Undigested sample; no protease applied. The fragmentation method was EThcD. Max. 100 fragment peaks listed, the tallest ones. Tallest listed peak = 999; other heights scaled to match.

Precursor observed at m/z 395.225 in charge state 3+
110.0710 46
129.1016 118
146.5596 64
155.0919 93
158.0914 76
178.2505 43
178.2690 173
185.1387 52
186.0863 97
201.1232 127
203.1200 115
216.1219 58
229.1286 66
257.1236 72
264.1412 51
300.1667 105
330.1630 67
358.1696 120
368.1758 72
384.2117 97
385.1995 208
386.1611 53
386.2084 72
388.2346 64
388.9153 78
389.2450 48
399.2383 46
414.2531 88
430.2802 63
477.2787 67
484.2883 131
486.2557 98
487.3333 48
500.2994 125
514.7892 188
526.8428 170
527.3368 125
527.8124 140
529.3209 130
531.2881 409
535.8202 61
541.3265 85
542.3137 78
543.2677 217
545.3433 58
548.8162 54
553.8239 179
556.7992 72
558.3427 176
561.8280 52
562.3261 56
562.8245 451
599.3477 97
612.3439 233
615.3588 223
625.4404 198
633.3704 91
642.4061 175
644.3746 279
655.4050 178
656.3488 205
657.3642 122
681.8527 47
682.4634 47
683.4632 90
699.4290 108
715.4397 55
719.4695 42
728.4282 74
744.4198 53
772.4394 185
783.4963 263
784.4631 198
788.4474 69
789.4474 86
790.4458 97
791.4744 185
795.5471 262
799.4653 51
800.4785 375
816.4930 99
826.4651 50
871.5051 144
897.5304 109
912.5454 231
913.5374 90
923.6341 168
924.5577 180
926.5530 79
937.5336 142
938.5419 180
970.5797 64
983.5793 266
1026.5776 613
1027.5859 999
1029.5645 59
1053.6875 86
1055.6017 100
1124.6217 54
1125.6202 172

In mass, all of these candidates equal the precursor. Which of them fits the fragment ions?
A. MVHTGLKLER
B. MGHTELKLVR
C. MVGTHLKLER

A, MVHTGLKLER.

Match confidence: 99%
Fragment annotation:
110.0710	Imm-H
158.0914	y1-NH3
203.1200	a2
368.1758	b3
384.2117	b7 2+
385.1995	c3
399.2383	y3-H2O
477.2787	y8 2+
486.2557	c4
527.3368	y4-H2O
529.3209	z4
543.2677	c5
545.3433	y4
642.4061	z5
656.3488	c6
699.4290	z6
715.4397	y6
784.4631	c7
799.4653	y7-NH3
800.4785	z7
816.4930	y7
897.5304	c8
937.5336	z8
938.5419	z8+H
1026.5776	c9